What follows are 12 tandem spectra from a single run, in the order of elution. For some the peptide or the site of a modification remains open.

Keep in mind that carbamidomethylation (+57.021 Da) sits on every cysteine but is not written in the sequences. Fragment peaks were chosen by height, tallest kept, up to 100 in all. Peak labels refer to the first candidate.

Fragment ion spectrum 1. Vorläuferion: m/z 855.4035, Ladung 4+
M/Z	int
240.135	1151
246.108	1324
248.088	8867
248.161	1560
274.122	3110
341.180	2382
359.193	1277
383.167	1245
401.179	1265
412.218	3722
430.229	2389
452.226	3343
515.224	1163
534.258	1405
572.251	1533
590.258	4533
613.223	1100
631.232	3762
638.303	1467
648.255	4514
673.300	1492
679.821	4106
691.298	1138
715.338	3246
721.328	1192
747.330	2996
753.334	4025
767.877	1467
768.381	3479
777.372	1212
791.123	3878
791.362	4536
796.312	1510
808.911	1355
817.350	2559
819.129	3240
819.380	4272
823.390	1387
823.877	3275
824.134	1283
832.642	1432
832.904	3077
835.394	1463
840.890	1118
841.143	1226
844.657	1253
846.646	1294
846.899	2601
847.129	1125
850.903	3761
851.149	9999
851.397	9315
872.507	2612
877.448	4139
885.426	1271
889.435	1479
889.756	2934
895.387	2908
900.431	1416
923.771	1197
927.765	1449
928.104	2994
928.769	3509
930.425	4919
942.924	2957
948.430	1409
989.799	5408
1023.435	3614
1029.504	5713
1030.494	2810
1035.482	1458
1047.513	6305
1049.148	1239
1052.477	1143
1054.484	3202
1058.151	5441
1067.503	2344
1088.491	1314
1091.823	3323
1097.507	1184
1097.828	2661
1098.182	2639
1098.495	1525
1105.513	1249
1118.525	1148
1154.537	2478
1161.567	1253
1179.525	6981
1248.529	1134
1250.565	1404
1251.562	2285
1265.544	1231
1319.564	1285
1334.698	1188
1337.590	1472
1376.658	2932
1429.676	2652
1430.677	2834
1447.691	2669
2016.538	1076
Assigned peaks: y2 +TK at 248.161, y6 at 721.328, y13++ at 767.877, y15++ +NE at 889.435, y23+++ at 927.765, y24+++ +W at 989.799, y25+++ +H at 1035.482, y26+++ +G at 1054.484, y26++++ at 791.123, y27+++ +E at 1097.507, b4 at 452.226, b5 +W at 638.303, b6 +D at 753.334, b15++ at 942.924, b23+++ at 923.771, y14-H2O++ at 823.390, y14-NH3++ at 823.877, b2-H2O at 240.135, b23-NH3++ at 1376.658, p-H2O++++ at 850.903, p-NH3++++ at 851.149, p-NH3++++ 13C at 851.397, y23+++ 13C at 928.104
Best candidate: KEGHWDCSICLVRNEPTVSRCIACQNTK - 90%
Share of listed intensity explained: 27%; From protein: E3 SUMO-protein ligase RanBP2 (RANBP2, P49792); Taxon: Homo sapiens; Measured neutral mass: 3417.585 Da

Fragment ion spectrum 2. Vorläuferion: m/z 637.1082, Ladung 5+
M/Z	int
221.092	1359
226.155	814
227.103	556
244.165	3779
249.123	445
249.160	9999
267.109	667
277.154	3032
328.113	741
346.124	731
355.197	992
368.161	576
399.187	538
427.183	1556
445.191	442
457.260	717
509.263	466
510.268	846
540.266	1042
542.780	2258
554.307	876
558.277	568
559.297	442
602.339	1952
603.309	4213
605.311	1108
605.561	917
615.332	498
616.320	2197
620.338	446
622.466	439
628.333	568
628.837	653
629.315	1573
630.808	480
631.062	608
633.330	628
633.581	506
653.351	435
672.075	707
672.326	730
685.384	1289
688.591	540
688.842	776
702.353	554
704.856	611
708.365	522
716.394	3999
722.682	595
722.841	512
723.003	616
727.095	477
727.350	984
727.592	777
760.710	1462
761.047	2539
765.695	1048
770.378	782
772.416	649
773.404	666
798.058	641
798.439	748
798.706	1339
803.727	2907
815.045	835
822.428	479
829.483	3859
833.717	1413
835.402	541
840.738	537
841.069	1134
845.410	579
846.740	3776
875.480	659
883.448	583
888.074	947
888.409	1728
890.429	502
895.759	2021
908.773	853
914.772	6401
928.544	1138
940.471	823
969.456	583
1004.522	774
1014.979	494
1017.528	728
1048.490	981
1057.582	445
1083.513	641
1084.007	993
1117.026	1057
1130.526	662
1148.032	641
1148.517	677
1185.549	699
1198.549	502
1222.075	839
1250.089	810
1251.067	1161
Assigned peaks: y2 +PK at 244.165, y4 +HE at 510.268, y7 +VHH at 883.448, y11++ at 708.365, y18+++ at 760.710, y19+++ +E at 803.727, y20+++ +E at 846.740, y21+++ +F at 895.759, y22+++ +G at 914.772, b2 +YL at 277.154, y2-H2O at 226.155, y3-H2O at 355.197, y5-H2O at 629.315, a2 at 249.160, YGF internal at 368.161, y18+++ 13C at 761.047
Best candidate: YLYGFEEYCRSANIQFRTVHHHEPK - 90%
Share of listed intensity explained: 35%; From protein: AT-rich interactive domain-containing protein 4A (ARID4A, P29374); Taxon: Homo sapiens; Measured neutral mass: 3180.505 Da

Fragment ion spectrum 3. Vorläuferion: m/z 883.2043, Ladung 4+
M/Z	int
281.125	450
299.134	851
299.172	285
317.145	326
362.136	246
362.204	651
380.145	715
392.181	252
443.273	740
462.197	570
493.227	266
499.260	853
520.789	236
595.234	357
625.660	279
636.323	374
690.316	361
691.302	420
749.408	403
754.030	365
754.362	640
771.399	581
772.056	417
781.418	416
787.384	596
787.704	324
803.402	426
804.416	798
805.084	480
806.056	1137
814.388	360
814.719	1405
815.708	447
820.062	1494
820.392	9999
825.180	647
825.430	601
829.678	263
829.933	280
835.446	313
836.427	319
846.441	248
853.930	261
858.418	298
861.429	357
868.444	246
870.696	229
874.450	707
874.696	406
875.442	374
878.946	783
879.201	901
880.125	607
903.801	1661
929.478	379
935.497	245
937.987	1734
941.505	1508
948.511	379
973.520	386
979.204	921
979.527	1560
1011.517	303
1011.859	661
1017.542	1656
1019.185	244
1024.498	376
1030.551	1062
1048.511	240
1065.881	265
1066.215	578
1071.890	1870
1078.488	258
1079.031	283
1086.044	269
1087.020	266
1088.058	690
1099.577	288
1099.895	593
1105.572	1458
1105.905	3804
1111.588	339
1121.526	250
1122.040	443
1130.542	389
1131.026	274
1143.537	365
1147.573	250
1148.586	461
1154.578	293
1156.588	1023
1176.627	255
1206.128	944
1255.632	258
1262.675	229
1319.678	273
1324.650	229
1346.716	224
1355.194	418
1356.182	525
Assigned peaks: y4 at 362.204, y5 +H at 499.260, y6 +H at 636.323, y7 +L at 749.408, y14++ at 781.418, y17++ +PSE at 937.987, y17+++ at 625.660, y19++ +GK at 1030.551, y20++ +D at 1088.058, y21++ +H at 1156.588, y21+++ at 771.399, y22++ +V at 1206.128, y22+++ at 804.416, y23++ +I at 1262.675, y24++ +N at 1319.678, y24+++ at 880.125, y25++ +A at 1355.194, y25+++ at 903.801, y26+++ +I at 941.505, y27+++ +L at 979.204, y28+++ +D at 1017.542, y29+++ +Y at 1071.890, y30+++ +T at 1105.572, b3 +NTT at 317.145, b5 +YD at 595.234, y17-NH3++ at 929.478, y20-H2O++ at 1079.031, y21-H2O++ at 1147.573, b3-H2O at 299.134, b4-H2O at 462.197, b6-H2O at 690.316, b6-NH3 at 691.302, b7-H2O at 803.402, b16-NH3++ at 868.444, b20-NH3++ at 1048.511, p-NH3++++ at 878.946, IAN internal at 299.172, TYD-H2O internal at 362.136, TYD internal at 380.145, YDL internal at 392.181, TYDL internal at 493.227, p-NH3++++ 13C at 879.201, y30+++ 13C at 1105.905
Best candidate: NTTYDLIANIVHDGKPSEGSYRIHVLHHGTGK - 99%
Share of listed intensity explained: 48%; From protein: Ubiquitin carboxyl-terminal hydrolase 39 (USP39, Q53GS9); Taxon: Homo sapiens; Measured neutral mass: 3528.788 Da

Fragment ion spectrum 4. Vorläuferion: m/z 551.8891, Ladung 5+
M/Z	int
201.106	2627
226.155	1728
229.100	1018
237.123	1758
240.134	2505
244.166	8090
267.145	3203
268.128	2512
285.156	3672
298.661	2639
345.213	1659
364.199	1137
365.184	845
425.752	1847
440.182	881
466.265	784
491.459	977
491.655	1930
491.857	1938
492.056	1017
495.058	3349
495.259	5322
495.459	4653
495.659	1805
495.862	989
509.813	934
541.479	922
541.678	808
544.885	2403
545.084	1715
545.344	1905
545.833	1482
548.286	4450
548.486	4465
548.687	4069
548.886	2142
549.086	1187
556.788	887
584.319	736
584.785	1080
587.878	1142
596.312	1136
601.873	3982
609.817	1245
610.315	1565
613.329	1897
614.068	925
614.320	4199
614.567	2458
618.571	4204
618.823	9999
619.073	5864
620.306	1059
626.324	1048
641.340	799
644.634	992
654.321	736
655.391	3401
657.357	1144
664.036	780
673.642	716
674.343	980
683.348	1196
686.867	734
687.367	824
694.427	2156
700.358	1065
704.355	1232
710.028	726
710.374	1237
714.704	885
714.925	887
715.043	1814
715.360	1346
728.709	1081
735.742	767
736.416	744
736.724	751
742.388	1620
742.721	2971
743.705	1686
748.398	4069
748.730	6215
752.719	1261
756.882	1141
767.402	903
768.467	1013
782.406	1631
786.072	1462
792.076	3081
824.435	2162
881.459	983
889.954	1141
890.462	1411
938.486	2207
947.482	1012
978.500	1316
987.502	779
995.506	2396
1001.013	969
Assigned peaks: y2 +PK at 244.166, y3 +T at 345.213, y5 +NH at 596.312, y5++ at 298.661, y11++ at 618.823, y12++ +E at 683.348, y13++ +F at 756.882, y18+++ at 710.374, y19+++ +N at 748.398, y20+++ +M at 792.076, y21+++ +P at 824.435, y21^5 at 495.058, b3 +QGV at 285.156, y2-H2O at 226.155, y11-H2O++ at 609.817, y11-NH3++ at 610.315, y12-H2O++ at 674.343, b3-H2O at 267.145, b3-NH3 at 268.128, b4-H2O at 364.199, b4-NH3 at 365.184, b10-H2O++ at 556.788, b11-H2O++ at 613.329, b12-H2O++ at 686.867, p-H2O^5 at 548.286, p-NH3^5 at 548.486, y21^5 13C at 495.259, y21^5 13C2 at 495.459, y21^5 13C3 at 495.659, p-NH3^5 13C at 548.687, p-NH3^5 13C2 at 548.886, p-NH3^5 13C3 at 549.086, b12-H2O++ 13C at 687.367, y19+++ 13C at 748.730
Best candidate: QGVPMNSLRFLFEGQRIADNHTPK - 90%
Share of listed intensity explained: 48%; From protein: Small ubiquitin-related modifier 1 (SUMO1, P63165); Taxon: Homo sapiens; Measured neutral mass: 2754.409 Da

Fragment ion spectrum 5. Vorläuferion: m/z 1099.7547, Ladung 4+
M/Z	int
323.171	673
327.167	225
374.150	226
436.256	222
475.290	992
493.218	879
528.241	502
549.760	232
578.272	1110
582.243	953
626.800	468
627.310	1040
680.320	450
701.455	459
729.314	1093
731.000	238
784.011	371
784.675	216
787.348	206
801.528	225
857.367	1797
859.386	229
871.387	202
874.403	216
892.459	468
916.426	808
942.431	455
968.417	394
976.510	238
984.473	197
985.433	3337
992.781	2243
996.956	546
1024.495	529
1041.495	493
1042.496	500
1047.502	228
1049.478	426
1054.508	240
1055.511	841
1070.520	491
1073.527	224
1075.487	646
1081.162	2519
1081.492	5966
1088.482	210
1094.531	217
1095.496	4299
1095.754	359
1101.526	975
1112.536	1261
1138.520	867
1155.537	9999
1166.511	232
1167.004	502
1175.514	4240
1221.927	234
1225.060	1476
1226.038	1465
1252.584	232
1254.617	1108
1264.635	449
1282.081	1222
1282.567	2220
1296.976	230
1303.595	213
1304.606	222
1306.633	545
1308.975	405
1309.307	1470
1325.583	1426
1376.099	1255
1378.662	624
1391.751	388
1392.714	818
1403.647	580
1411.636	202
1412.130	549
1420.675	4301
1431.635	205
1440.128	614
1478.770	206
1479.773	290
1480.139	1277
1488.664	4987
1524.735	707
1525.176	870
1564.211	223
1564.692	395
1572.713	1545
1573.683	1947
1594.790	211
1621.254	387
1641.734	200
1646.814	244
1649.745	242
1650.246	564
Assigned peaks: y11++ at 680.320, y15++ at 916.426, y18++ +PTC at 1095.496, y19++ +C at 1175.514, y19+++ at 784.011, y20++ +V at 1225.060, y21++ +N at 1282.081, y22++ +S at 1325.583, y23++ +T at 1376.099, y24++ +A at 1411.636, y25++ +G at 1440.128, y26++ +P at 1488.664, y26+++ at 992.781, y28++ +PA at 1572.713, y29++ +P at 1621.254, y29+++ at 1081.162, y30++ +G at 1649.745, b4 at 374.150, b6 +AH at 582.243, b7 +F at 729.314, b8 +Q at 857.367, b9 +Q at 985.433, b9++ at 493.218, b10++ +L at 549.760, b11 +G at 1155.537, b11++ at 578.272, b12 +P at 1252.584, b12++ at 626.800, b14 +PA at 1420.675, y14-NH3++ at 859.386, y19-H2O++ at 1166.511, y19-NH3++ at 1167.004, y25-NH3++ at 1431.635, y26-NH3++ at 1480.139, y28-NH3++ at 1564.211, b9-NH3 at 968.417, b10-NH3 at 1081.492, b11-NH3 at 1138.520, b14-NH3 at 1403.647, GPPA internal at 323.171, PGAT internal at 327.167, PGATSN internal at 528.241, y24++ 13C at 1412.130, y30++ 13C at 1650.246
Best candidate: [Carbamyl]-AGMAAHFQQLGPPAPGATSNVCPTCPMMLPNRCSFSAHQR - 90%
Share of listed intensity explained: 69%; From protein: Zinc finger protein 687 (ZNF687, Q8N1G0); Taxon: Homo sapiens; Measured neutral mass: 4394.990 Da

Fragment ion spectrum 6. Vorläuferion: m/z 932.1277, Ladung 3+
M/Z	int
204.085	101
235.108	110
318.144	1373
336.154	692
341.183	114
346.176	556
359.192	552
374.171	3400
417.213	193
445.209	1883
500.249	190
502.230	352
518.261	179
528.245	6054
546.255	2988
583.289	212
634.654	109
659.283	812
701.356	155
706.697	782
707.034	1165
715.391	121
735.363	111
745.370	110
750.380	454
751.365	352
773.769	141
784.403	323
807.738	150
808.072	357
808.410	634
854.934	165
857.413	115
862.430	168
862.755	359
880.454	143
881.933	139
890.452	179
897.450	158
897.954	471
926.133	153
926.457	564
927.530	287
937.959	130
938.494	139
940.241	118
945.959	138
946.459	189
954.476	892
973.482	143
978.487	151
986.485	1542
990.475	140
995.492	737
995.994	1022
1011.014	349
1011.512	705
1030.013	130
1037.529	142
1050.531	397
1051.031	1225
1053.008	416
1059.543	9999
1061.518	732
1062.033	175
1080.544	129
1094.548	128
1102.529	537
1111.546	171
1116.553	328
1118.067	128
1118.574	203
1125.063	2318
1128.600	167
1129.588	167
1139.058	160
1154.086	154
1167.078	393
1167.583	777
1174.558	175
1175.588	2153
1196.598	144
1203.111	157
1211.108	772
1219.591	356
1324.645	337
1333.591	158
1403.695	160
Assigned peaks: y3 +PDK at 359.192, y8 at 927.530, y10 +NS at 1128.600, y13 +SGM at 1403.695, y16++ +SFR at 897.450, y17++ +N at 954.476, y18++ +I at 1011.014, y19++ +P at 1059.543, y20++ +M at 1125.063, y21++ +T at 1175.588, y22++ +A at 1211.108, y22+++ at 807.738, b3 +[Gln->pyro-Glu]-QVY at 374.171, b4 +A at 445.209, b5 +T at 546.255, b24++ at 1324.645, y3-H2O at 341.183, y17-NH3++ at 945.959, y19-H2O++ at 1050.531, y19-NH3++ at 1051.031, y20-NH3++ at 1116.553, y21-NH3++ at 1167.078, b5-H2O at 528.245, b6-H2O at 659.283, a3 at 346.176, a4 at 417.213, a5 at 518.261, p-H2O+++ at 926.133, p-NH3+++ at 926.457, YA internal at 235.108, YAT-H2O internal at 318.144, YAT internal at 336.154, PINSFR internal at 715.391, y22+++ 13C at 808.072, y22+++ 13C2 at 808.410, y17-NH3++ 13C at 946.459, y18++ 13C at 1011.512, y21-NH3++ 13C at 1167.583
Best candidate: [Gln->pyro-Glu]-QVYATMPINSFRSGMNSPLRTTPDK - 99%
Share of listed intensity explained: 74%; From protein: Zinc finger protein 148 (ZNF148, Q9UQR1); Taxon: Homo sapiens; Measured neutral mass: 2793.361 Da

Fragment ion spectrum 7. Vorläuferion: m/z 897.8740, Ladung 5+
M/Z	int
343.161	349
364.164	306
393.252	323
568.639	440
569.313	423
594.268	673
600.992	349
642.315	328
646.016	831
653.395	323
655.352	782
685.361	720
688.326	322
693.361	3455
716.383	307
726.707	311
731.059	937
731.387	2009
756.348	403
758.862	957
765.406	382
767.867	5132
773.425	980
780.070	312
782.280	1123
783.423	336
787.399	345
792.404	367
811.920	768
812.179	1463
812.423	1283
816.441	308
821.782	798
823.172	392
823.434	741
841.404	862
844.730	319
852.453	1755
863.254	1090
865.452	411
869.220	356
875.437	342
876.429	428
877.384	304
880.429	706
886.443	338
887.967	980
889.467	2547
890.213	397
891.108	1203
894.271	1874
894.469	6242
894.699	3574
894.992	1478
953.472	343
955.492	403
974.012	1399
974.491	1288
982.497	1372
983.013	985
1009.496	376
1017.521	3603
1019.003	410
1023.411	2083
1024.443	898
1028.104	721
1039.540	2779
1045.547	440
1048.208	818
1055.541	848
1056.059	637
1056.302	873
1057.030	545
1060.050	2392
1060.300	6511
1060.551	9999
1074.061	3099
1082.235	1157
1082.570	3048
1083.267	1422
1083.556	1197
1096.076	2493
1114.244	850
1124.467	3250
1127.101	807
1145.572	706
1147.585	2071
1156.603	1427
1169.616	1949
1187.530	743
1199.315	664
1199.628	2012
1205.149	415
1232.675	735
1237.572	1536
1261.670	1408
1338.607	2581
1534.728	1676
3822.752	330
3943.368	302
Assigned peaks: y7 at 792.404, y8 +P at 889.467, y15++ at 887.967, y17++ +GD at 974.012, y18++ +S at 1017.521, y19++ +L at 1074.061, y19+++ at 716.383, y20++ +F at 1147.585, y20+++ at 765.406, b15++ at 852.453, b15+++ at 568.639, b16+++ +P at 600.992, b17++ +Y at 982.497, b17+++ at 655.352, b18++ +N at 1039.540, b18+++ at 693.361, b19++ +L at 1096.076, b19+++ at 731.059, b20++ +F at 1169.616, b20+++ at 780.070, b30+++ at 1156.603, b31+++ +K at 1199.315, b10-H2O at 1060.551, p-NH3^5 at 894.271, PNLTTD internal at 642.315, b19+++ 13C at 731.387, p-NH3^5 13C at 894.469
Best candidate: AVGSHIRGHYERILNPYNLFLSGDSLRCLQKPNLTTDTK selected as M+1 - 90%
Share of listed intensity explained: 41%; From protein: Lysine-specific demethylase 5B (KDM5B, Q9UGL1); Taxon: Homo sapiens; Measured neutral mass: 4484.334 Da (M+1 peak)

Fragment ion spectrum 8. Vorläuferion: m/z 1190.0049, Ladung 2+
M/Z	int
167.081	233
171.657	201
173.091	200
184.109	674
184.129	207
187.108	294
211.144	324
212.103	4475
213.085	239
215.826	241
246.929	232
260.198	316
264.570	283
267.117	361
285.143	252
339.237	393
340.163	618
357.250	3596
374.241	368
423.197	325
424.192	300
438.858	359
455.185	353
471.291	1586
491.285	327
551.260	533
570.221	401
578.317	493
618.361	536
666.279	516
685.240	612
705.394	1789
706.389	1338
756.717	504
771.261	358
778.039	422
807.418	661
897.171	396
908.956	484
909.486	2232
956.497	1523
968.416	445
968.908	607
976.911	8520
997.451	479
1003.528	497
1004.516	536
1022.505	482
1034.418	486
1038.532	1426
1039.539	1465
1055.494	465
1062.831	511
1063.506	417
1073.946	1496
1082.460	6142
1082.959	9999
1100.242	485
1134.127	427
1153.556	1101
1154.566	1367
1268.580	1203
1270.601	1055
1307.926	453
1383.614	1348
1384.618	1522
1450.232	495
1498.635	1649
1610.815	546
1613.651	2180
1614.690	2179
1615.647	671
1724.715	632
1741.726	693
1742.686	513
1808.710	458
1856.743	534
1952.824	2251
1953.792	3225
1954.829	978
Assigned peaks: y2 +LK at 260.198, y3 +P at 357.250, y4 +N at 471.291, y5 +F at 618.361, y6 +S at 705.394, y8 +GF at 909.486, y9 +E at 1038.532, y10 +D at 1153.556, y11 +D at 1268.580, y12 +D at 1383.614, y13 +D at 1498.635, y14 +D at 1613.651, y15 +Q at 1741.726, y17 +PN at 1952.824, y17++ at 976.911, y19++ +PN at 1082.460, y3-H2O at 339.237, y19-NH3++ at 1073.946, a2 at 187.108, PN-CO internal at 184.109, PL internal at 211.144, PN internal at 212.103, PNQ internal at 340.163, PNPN internal at 423.197, PNPNQ internal at 551.260, PNQDDD internal at 685.240, y9 13C at 1039.539, y19++ 13C at 1082.959, y10 13C at 1154.566, y12 13C at 1384.618
Best candidate: DVPNPNQDDDDDEGFSFNPLK selected as M+1 - 45%; or DVPN[Deamidated]PNQDDDDDEGFSFNPLK - 35%; or DVPNPN[Deamidated]QDDDDDEGFSFNPLK - 5%
From protein: Nuclear cap-binding protein subunit 1 (NCBP1, Q09161); Taxon: Homo sapiens; Measured neutral mass: 2377.995 Da (M+1 peak)

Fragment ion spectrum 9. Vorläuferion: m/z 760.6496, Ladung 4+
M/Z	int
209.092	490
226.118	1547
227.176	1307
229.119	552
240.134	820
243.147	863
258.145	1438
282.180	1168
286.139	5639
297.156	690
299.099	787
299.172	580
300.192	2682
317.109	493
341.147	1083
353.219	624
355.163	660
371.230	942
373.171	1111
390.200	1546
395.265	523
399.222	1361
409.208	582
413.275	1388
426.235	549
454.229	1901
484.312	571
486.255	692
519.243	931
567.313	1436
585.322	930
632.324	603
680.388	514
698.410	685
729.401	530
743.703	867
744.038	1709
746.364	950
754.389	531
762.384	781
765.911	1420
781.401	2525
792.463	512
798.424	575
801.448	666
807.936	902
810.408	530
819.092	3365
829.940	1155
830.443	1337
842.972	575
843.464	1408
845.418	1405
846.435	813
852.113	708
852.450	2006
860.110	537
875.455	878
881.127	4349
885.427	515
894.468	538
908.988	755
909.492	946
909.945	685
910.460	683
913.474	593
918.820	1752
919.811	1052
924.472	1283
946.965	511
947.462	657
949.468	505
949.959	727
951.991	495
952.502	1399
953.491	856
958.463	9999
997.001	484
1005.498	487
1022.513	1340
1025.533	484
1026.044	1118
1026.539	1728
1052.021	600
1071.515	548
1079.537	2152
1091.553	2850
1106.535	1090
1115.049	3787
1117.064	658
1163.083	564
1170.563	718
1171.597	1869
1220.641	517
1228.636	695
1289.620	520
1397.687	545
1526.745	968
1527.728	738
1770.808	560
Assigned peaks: y3 +NEK at 390.200, y4 +E at 519.243, y5 +L at 632.324, y6 +N at 746.364, y10 at 1289.620, y14++ at 845.418, y15++ +E at 909.945, y16++ +P at 958.463, y17++ +K at 1022.513, y18++ +N at 1079.537, y19++ +A at 1115.049, y19+++ at 743.703, y20++ +I at 1171.597, y20+++ at 781.401, y21+++ +I at 819.092, y22+++ +V at 852.113, y23+++ +S at 881.127, y24+++ +I at 918.820, b3 +GDI at 286.139, b4 +I at 399.222, b5 +S at 486.255, b6 +V at 585.322, b7 +I at 698.410, y3-NH3 at 373.171, y16-H2O++ at 949.468, y16-NH3++ at 949.959, y19-NH3++ at 1106.535, y20-NH3++ at 1163.083, b6-H2O at 567.313, b7-H2O at 680.388, a3 at 258.145, a4 at 371.230, II internal at 227.176, DI internal at 229.119, NK internal at 243.147, ISV-H2O internal at 282.180, IAN internal at 299.172, ISV internal at 300.192, IISV internal at 413.275, KPEA internal at 426.235, y19+++ 13C at 744.038, y22+++ 13C at 852.450
Best candidate: GDIISVIIANKPEASLERQCVNLENEK - 99%
Share of listed intensity explained: 59%; From protein: Zinc finger and SCAN domain-containing protein 21 (ZSCAN21, Q9Y5A6); Taxon: Homo sapiens; Measured neutral mass: 3038.569 Da

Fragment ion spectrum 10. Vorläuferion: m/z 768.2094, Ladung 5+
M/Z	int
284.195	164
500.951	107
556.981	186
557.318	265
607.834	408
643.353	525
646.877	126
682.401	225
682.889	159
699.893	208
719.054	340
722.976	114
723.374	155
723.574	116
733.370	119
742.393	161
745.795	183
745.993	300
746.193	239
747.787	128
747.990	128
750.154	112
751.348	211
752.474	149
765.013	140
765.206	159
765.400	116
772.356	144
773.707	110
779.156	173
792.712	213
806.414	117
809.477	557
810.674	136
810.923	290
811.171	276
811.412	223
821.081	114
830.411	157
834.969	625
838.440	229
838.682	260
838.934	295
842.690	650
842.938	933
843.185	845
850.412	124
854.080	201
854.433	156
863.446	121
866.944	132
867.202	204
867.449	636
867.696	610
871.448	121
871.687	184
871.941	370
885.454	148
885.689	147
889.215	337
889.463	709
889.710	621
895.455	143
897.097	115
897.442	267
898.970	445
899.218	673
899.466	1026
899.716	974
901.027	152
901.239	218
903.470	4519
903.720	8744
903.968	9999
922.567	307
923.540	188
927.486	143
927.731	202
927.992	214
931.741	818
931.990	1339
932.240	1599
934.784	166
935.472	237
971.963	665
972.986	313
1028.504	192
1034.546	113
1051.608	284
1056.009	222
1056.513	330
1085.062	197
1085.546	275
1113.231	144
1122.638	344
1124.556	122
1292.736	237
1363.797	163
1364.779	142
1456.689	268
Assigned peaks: y7 at 809.477, y8 +L at 922.567, y9 +E at 1051.608, y10 +A at 1122.638, y12 +GL at 1292.736, y12++ at 646.877, y13 +A at 1363.797, y13++ at 682.401, y14+++ +H at 500.951, y16++ +PA at 834.969, y16+++ at 556.981, y21+++ at 719.054, y34^5 at 722.976, b3 +LLG at 284.195, b20++ at 1085.062, b21-H2O++ at 1124.556, y16+++ 13C at 557.318
Best candidate: LLGSVQQDLERSLQDASRGDPAHAGLAELGHRLAQK - 90%
Share of listed intensity explained: 8%; From protein: Pre-B-cell leukemia transcription factor-interacting protein 1 (PBXIP1, Q96AQ6); Taxon: Homo sapiens; Measured neutral mass: 3836.011 Da

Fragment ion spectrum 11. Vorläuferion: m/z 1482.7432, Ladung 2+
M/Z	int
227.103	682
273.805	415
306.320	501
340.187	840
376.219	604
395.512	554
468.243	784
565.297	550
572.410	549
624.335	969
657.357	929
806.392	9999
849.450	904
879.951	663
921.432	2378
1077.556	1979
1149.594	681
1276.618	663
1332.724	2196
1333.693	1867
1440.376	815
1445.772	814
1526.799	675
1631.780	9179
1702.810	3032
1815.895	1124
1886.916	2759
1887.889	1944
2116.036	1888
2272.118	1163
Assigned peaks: y3 +TQK at 376.219, y7 at 806.392, y8 +D at 921.432, y11 +LEL at 1276.618, y14 +PEE at 1631.780, y15 +A at 1702.810, y16 +L at 1815.895, y17 +A at 1886.916, b6 at 565.297, b9 +QGV at 849.450, b11 +EV at 1077.556, b14 +ALA at 1332.724, PE internal at 227.103, PEL internal at 340.187, PELQ internal at 468.243, PELQGV internal at 624.335
Best candidate: GPAPELQGVEVALAPEELELDPMAMTQK selected as M+1 - 90%
Share of listed intensity explained: 74%; From protein: Splicing factor 3B subunit 2 (SF3B2, Q13435); Taxon: Homo sapiens; Measured neutral mass: 2963.472 Da (M+1 peak)

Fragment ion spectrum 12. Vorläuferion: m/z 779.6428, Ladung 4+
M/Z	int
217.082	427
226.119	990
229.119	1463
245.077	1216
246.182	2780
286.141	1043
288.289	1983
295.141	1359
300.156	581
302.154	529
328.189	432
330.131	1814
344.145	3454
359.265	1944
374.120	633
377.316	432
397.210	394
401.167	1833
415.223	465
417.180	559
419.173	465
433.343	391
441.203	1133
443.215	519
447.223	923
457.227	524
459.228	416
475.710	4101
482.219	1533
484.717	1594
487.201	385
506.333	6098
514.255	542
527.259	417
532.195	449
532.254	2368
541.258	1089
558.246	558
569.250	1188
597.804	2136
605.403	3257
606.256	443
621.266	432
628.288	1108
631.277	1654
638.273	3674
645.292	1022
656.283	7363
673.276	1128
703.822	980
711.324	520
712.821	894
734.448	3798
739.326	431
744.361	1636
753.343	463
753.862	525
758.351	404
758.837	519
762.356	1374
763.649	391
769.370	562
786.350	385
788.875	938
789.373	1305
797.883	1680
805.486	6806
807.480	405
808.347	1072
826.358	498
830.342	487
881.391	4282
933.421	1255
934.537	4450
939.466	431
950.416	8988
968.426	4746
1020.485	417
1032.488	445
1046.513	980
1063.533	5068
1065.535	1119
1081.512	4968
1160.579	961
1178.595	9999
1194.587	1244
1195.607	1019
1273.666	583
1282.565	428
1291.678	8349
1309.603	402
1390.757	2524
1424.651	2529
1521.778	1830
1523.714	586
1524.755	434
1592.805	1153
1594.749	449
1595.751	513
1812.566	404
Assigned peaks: y2 +VK at 246.182, y3 +I at 359.265, y4 +F at 506.333, y5 +V at 605.403, y6 +E at 734.448, y7 +A at 805.486, y8 +E at 934.537, y10 +DE at 1178.595, y11 +L at 1291.678, y12 +V at 1390.757, y13 +M at 1521.778, y14 +A at 1592.805, b4 at 482.219, b5 +S at 569.250, b6 +S at 656.283, b7 +P at 753.343, b8 +Q at 881.391, b8++ at 441.203, b9 +S at 968.426, b9++ at 484.717, b10 +I at 1081.512, b10++ at 541.258, b11 +L at 1194.587, b11++ at 597.804, b12 +D at 1309.603, b13 +D at 1424.651, b13++ at 712.821, b14 +V at 1523.714, b14++ at 762.356, b15 +A at 1594.749, b15++ at 797.883, y10-H2O at 1160.579, y11-H2O at 1273.666, b6-H2O at 638.273, b9-H2O at 950.416, b9-H2O++ at 475.710, b10-H2O++ at 532.254, b13-H2O++ at 703.822, b14-NH3++ at 753.862, b15-H2O++ at 788.875, b15-NH3++ at 789.373, a6 at 628.288, DE-CO internal at 217.082, PQ internal at 226.119, LD internal at 229.119, DE internal at 245.077, DVA internal at 286.141, AEV internal at 300.156, VAM internal at 302.154, VLD internal at 328.189, DDV internal at 330.131, LDD internal at 344.145, DEE internal at 374.120, DDVA internal at 401.167, DVAM internal at 417.180, LDDV internal at 443.215, AEVF internal at 447.223, ILDD internal at 457.227, MVLD internal at 459.228, LDEE internal at 487.201, b15 13C at 1595.751
Best candidate: [Carbamyl]-VMAHSSPQSILDDVAMVLDEEAEVFIVK - 99%
Share of listed intensity explained: 81%; From protein: RNA-binding protein 25 (RBM25, P49756); Taxon: Homo sapiens; Measured neutral mass: 3114.542 Da

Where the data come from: This sample is of Homo sapiens origin. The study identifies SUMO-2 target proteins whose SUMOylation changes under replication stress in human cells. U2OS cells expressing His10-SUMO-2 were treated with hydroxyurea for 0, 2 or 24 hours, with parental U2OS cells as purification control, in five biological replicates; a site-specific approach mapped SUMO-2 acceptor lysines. Enzyme used for proteolysis: trypsin. Peptides were fragmented with HCD.